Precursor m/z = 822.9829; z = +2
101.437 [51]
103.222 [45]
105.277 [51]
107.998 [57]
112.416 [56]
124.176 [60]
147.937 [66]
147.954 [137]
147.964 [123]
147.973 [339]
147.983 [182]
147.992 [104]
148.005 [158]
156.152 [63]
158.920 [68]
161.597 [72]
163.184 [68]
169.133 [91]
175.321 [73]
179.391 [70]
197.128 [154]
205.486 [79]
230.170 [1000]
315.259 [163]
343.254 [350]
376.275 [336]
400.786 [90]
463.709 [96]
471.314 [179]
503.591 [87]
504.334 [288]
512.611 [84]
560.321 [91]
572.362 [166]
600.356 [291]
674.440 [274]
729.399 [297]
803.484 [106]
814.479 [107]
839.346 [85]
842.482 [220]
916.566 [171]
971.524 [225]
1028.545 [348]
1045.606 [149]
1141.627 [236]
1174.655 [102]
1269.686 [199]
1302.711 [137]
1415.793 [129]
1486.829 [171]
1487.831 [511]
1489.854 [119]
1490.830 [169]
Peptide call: (tmt)-LQEELEGIQK(tmt) 99%
Chemical formula: C67[13C]8H127N15[15N]2O23 | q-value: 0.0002 | Source protein: Scavenger receptor class A member 3 (SCARA3, A0A8C0SYG4) | Residues: 159-168 | Protein's organism: Canis lupus | Order taken from the database: none
Peak assignments:
230.170	intact tag
315.259	a1
343.254	b1
376.275	y1
471.314	b2
504.334	y2
572.362	a3
600.356	b3
674.440	y4
729.399	b4
803.484	y5
842.482	b5
916.566	y6
971.524	b6
1028.545	b7
1045.606	y7
1141.627	b8
1174.655	y8
1269.686	b9
1302.711	y9

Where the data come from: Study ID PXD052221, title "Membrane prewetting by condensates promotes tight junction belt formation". Taxonomy: Canis lupus familiaris. Sample details: strain: MDCK-II. Proteolytic enzyme: trypsin. Instrument: Orbitrap Fusion Lumos.